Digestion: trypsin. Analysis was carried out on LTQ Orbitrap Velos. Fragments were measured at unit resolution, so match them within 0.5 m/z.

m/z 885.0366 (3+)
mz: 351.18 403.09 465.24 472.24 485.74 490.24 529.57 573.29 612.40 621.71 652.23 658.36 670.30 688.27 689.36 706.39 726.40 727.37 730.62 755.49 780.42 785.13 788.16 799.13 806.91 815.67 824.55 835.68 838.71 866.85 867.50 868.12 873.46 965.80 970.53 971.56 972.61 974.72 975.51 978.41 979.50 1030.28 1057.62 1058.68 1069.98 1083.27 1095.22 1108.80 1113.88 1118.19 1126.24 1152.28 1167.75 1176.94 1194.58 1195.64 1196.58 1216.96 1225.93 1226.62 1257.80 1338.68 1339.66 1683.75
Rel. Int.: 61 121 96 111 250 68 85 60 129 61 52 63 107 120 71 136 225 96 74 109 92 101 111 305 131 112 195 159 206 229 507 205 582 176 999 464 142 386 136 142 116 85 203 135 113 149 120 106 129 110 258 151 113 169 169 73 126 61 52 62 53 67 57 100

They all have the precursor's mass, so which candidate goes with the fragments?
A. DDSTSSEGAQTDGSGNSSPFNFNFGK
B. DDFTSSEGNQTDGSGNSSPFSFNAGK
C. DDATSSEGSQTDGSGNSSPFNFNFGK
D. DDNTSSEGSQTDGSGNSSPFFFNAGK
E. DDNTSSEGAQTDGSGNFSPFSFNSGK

C. Count the b and y ions that match: 18 for A, 1 for B, 23 for C, 0 for D and 5 for E.

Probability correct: 0.99
Assignments:
351.18,y3
465.24,y4
612.40,y5
726.40,y6
873.46,y7
970.53,y8
485.74,y8 2+
1057.62,y9
529.57,y9 2+
658.36,y12 2+
730.62,y14 2+
788.16,y15 2+
838.71,y16 2+
974.72,y19 2+
1126.24,y22 2+
1176.94,y23 2+
403.09,b4
490.24,b5
706.39,b7
978.41,b10
1194.58,b12
1338.68,b14
755.49,b16 2+
799.13,b17 2+
1683.75,b18
1095.22,b22 2+
1152.28,b23 2+
1167.75,y23-H2O 2+
472.24,b5-H2O
688.27,b7-H2O
727.37,y6 iso1
971.56,y8 iso1
1058.68,y9 iso1
1195.64,b12 iso1
1339.66,b14 iso1